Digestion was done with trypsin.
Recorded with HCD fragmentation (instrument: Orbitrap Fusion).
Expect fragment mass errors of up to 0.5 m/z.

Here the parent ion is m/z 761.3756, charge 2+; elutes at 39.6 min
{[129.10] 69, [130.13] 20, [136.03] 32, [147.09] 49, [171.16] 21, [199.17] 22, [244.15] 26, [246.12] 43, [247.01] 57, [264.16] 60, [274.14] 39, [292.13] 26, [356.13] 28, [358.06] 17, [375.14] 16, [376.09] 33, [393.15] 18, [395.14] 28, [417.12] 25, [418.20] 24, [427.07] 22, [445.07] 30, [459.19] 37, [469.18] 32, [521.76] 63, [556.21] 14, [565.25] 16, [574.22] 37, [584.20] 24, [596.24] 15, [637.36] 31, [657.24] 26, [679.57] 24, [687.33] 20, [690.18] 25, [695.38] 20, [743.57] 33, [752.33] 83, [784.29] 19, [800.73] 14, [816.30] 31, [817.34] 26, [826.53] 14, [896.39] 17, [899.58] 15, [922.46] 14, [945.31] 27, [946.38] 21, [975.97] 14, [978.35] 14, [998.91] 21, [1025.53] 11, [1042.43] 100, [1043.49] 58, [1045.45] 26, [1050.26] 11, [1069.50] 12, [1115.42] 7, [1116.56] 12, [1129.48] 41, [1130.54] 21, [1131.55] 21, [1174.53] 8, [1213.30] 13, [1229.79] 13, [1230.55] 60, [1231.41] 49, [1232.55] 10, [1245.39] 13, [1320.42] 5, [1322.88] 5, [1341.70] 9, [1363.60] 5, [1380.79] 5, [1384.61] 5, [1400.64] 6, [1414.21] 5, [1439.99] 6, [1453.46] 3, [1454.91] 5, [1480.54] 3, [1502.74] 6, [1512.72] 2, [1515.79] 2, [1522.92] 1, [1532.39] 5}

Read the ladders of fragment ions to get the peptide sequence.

The precursor at m/z 761.3756 with charge 2+ has a neutral mass of 1520.737 Da.

Stepping through the y ions from the C-terminus, beginning from water plus a proton (19.018):
y1 147.09: +128.07 = K/Q
y ion 459.19: +312.10 = a mass that would fit R + R
y ion 574.22: +115.03 = D
y ion 687.33: +113.11 = L/I
y ion 816.30: +128.97 = E
y ion 945.31: +129.01 = E
y ion 1042.43: +97.12 = P
y ion 1129.48: +87.05 = S
y ion 1230.55: +101.07 = T
Between the last y ion and the whole peptide (MH+): 291.19 = tentatively K/Q + Y, order unknown

Starting from a proton (1.007), the b series reads from the N-terminus:
b2 292.13: +291.12 = tentatively K/Q + Y, order unknown
b3 393.15: +101.02 = T

Reading, N- to C-terminus: (291.12 Da)TSPEELD(312.10 Da)(K/Q) (unresolved stretches are given as masses). Mass does not tell L from I, so L stands for either.

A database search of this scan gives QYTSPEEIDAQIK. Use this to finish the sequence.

291.12 = QY (calculated 291.122)
312.10 = AQI (calculated 312.180)
Its calculated mass is 1520.736 Da, and the precursor gives 1520.737.

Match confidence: very high
Identified fragments:
129.10,y1-H2O
136.03,imm. Y
147.09,y1
264.16,a2
292.13,b2
375.14,b3-H2O
376.09,b3-NH3
393.15,b3
459.19,y4
521.76,y9 2+
556.21,y5-H2O or y10-H2O 2+
565.25,y10 2+
574.22,y5
687.33,y6
752.33,precursor-H2O 2+
816.30,y7
945.31,y8
946.38,y8 iso1
1042.43,y9
1043.49,y9 iso1
1045.45,b9-H2O
1129.48,y10
1130.54,y10 iso1
1230.55,y11
1231.41,y11 iso1
1245.39,b11-NH3